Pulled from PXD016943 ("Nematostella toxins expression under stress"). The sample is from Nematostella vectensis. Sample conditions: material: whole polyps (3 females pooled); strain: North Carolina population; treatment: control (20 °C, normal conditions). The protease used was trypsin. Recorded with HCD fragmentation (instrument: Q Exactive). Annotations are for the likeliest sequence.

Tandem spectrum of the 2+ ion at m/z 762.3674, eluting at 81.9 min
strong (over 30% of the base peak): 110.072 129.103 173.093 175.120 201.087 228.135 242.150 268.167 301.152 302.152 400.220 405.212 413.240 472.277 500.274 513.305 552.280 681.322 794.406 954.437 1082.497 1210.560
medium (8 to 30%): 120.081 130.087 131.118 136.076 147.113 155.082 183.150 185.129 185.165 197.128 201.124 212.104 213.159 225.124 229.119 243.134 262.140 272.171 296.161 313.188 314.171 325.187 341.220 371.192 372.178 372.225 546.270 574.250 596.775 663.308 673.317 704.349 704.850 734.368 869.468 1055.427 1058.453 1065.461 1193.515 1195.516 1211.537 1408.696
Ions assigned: 175.12 is y1 +R, 405.21 is y3 +TE, 552.28 is y4 +F, 681.32 is y5 +E, 794.41 is y6 +I, 954.44 is y7 +C[+57.0215], 1082.50 is y8 +Q, 1210.56 is y9 +Q, 201.09 is b2 +EA, 314.17 is b3 +L, 663.31 is y5-H2O, 1065.46 is y8-NH3, 596.78 is y9-H2O 2+, 296.16 is b3-H2O, 173.09 is a2, 313.19 is ALQ internal, 120.08 is immonium F
Rank 1: EALQQC[+57.0215]IEFTER
Probability correct: 0.99
Calculated mass: 1522.7086 Da
Share of listed intensity explained: 31%
Bond coverage: 9 of 11
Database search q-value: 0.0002
Source protein: Uncharacterized protein (NEMVEDRAFT_v1g243062, A7S5T7)
Residues: 286-297
Order not shown by the fragments: E1-A2, T10-E11